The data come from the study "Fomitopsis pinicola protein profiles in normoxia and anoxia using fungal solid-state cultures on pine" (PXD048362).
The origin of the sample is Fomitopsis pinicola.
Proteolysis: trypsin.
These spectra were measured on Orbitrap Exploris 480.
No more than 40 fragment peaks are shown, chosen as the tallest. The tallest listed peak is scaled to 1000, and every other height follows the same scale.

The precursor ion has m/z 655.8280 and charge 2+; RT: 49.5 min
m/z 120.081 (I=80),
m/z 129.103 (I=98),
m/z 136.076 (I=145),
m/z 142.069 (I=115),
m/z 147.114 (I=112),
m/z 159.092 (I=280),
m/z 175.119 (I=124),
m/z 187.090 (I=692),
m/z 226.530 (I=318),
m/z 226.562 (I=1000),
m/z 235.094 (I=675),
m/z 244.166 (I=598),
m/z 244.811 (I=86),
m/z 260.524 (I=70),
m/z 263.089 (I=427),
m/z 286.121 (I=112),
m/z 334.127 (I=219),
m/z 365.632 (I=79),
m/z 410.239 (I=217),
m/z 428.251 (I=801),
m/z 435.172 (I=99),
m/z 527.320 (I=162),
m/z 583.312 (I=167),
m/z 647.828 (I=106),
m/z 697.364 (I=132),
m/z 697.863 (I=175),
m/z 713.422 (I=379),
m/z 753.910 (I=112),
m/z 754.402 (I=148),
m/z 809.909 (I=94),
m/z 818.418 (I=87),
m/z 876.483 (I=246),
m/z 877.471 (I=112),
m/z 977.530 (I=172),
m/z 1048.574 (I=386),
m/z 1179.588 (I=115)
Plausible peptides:
#1 MMATYSVVPSPK 99%
Formula: C58H95N13O17S2
Calculated monoisotopic mass: 1309.6410 Da
Mass error: +0.3 ppm
Matched intensity: 53%
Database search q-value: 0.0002
Measured neutral mass: 1309.641 Da
Annotated peaks: 147.114: y1 | 244.166: y2 | 428.251: y4 | 527.320: y5 | 713.422: y7 | 876.483: y8 | 977.530: y9 | 1048.574: y10 | 263.089: b2 | 334.127: b3 | 435.172: b4 | 129.103: y1-H2O | 410.239: y4-H2O | 235.094: a2 | 136.076: Y immonium